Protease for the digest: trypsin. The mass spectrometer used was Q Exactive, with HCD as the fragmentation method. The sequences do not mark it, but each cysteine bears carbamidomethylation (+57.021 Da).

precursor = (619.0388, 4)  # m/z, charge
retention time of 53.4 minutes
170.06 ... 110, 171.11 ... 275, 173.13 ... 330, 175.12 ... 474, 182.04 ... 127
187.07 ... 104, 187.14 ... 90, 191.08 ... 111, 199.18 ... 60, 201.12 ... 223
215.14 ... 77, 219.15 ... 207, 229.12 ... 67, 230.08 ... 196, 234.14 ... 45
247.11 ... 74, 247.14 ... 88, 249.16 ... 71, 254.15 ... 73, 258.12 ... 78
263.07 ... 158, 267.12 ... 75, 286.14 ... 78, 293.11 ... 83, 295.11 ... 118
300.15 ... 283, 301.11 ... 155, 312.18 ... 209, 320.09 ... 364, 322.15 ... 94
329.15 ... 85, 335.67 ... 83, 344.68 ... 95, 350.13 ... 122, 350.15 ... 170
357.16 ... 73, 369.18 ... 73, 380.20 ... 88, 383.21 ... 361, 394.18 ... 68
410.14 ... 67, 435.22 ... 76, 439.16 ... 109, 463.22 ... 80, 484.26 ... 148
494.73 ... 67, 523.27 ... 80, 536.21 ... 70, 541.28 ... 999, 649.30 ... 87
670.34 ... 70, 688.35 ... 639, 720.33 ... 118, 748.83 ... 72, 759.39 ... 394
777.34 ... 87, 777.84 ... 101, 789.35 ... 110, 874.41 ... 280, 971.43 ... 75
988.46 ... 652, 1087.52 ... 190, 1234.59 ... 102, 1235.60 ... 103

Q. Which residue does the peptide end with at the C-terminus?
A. That is arginine (R).

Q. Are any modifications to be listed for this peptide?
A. Modified: yes (oxidation on M11).

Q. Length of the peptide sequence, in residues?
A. 22 residues long.

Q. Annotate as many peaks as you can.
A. 175.12: y1 +R; 312.18: y2 +H; 383.21: y3 +A; 484.26: y4 +T; 541.28: y5 +G; 688.35: y6 +F; 344.68: y6^2+; 759.39: y7 +A; 380.20: y7^2+; 874.41: y8 +D; 988.46: y9 +N; 494.73: y9^2+; 1087.52: y10 +V; 1234.59: y11 +F; 748.83: y13^2+ +DM(ox); 777.34: y14^2+ +G; 171.11: b2 +LG; 300.15: b3 +E; 463.22: b4 +Y; 649.30: b5 +W; 720.33: b6 +A; 523.27: y5-H2O; 670.34: y6-H2O; 335.67: y6-H2O^2+; 971.43: y9-NH3; 789.35: b7-H2O; 435.22: a4; 173.13: int SL-CO; 187.07: int GE; 201.12: int SL; 219.15: int FV-CO; 230.08: int ND; 247.14: int FV; 258.12: int WA; 263.07: int DM(ox); 267.12: int M(ox)F-CO; 286.14: int LGD; 293.11: int EY; 295.11: int M(ox)F; 301.11: int NDA; 320.09: int GDM(ox); 329.15: int VND; 350.13: int GEY; 394.18: int M(ox)FV; 410.14: int DM(ox)F; 536.21: int GEYW; 777.84: y14^2+ M+1; 1235.60: y11 M+1

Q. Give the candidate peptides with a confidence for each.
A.
1) LGEYWASLGDM(ox)FVNDAFGTAHR (confidence 0.99)

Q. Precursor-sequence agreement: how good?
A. The theoretical value, m/z 619.0365, yields a relative error of +3.7 ppm.